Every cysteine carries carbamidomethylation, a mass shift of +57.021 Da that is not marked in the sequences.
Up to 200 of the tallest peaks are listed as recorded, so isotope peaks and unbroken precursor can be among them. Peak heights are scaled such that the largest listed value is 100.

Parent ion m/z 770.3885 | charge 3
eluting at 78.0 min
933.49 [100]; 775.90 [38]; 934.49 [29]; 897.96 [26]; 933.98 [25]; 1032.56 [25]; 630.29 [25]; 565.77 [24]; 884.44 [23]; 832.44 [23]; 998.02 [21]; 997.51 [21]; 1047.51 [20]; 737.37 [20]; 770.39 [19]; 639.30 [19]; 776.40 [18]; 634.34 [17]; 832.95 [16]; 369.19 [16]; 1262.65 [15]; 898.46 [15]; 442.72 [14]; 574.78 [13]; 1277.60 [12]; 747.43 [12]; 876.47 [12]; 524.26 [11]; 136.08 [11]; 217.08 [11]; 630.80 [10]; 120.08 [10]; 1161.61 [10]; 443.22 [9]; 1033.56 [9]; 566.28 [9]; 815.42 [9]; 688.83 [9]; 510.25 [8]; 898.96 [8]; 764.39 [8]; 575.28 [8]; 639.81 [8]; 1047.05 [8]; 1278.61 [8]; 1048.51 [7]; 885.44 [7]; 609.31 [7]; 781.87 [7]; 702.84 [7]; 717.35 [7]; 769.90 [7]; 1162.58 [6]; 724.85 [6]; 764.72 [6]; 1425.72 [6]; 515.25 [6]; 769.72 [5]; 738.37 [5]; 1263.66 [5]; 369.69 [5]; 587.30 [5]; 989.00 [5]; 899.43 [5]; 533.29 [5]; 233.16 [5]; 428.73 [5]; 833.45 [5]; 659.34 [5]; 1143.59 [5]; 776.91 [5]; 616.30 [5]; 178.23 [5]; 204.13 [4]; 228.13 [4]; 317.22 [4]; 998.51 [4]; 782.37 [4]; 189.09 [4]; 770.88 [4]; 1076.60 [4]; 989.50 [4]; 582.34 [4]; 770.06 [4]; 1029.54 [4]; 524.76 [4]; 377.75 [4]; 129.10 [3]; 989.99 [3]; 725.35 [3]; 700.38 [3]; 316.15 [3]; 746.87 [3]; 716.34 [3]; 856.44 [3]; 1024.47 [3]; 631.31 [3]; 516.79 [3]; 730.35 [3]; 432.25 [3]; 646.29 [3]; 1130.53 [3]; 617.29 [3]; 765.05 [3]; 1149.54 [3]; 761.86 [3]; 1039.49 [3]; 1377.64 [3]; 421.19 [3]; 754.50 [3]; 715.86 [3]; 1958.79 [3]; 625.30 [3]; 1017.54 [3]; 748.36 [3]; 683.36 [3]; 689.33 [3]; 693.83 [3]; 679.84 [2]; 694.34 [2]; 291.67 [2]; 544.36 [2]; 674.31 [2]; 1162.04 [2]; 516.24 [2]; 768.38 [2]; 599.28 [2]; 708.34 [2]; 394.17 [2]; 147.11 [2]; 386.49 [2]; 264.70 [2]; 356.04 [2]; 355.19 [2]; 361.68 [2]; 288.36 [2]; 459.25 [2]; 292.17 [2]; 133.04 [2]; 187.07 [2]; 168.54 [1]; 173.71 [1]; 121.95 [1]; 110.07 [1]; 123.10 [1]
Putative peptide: RHTDVQFYTEVGEITTDLGK, probability 0.99
Error: +4.4 ppm | Cleavages seen: 16 of 19 | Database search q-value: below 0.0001 | Measured neutral mass: 2308.144 Da | Order not fixed by the main ion series: R1-D4
Fragment annotation: [(933.49, "y9"), (934.49, "y9 iso1"), (1032.56, "y10"), (630.29, "b10-H2O²⁺"), (565.77, "b9-H2O²⁺"), (884.44, "b7"), (1047.51, "b8"), (737.37, "b6"), (770.39, "parent³⁺"), (639.30, "b10²⁺"), (634.34, "y6"), (369.19, "b6²⁺"), (1262.65, "y12"), (442.72, "b7²⁺"), (574.78, "b9²⁺"), (1277.60, "b10"), (747.43, "y7"), (876.47, "y8"), (524.26, "b8²⁺"), (136.08, "immonium Y"), (217.08, "int TD"), (630.80, "b10-H2O²⁺ iso1"), (120.08, "immonium F"), (1161.61, "y11"), (443.22, "b7²⁺ iso1"), (1033.56, "y10 iso1"), (566.28, "b9-H2O²⁺ iso1"), (688.83, "b11²⁺"), (510.25, "b4"), (764.39, "parent-H2O³⁺"), (575.28, "b9²⁺ iso1"), (639.81, "b10²⁺ iso1"), (1278.61, "b10 iso1"), (1048.51, "b8 iso1"), (885.44, "b7 iso1"), (609.31, "b5"), (781.87, "b13²⁺"), (717.35, "b12²⁺"), (1425.72, "y13"), (515.25, "b8-H2O²⁺"), (738.37, "b6 iso1"), (1263.66, "y12 iso1"), (369.69, "b6²⁺ iso1"), (533.29, "y5"), (1143.59, "y11-H2O"), (204.13, "y2"), (228.13, "int VQ"), (317.22, "y3"), (782.37, "b13²⁺ iso1"), (189.09, "int TD-CO"), (524.76, "b8²⁺ iso1"), (129.10, "y1-H2O"), (316.15, "int TDV"), (856.44, "a7"), (631.31, "b10-H2O²⁺ iso2"), (516.79, "y10²⁺"), (432.25, "y4"), (1130.53, "b9-H2O"), (689.33, "b11²⁺ iso1"), (708.34, "b12-H2O²⁺"), (147.11, "y1"), (187.07, "int GE"), (110.07, "immonium H")]

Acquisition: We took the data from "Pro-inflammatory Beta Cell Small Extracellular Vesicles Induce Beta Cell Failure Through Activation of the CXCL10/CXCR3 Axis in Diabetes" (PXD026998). The origin of the sample is Mus musculus. Sample conditions: strain: MIN6; material: small extracellular vesicles from beta cells; treatment: pro-inflammatory cytokines. Peptides were produced with trypsin as the protease. For these measurements the instrument was Orbitrap Fusion Lumos and fragmentation was done by HCD.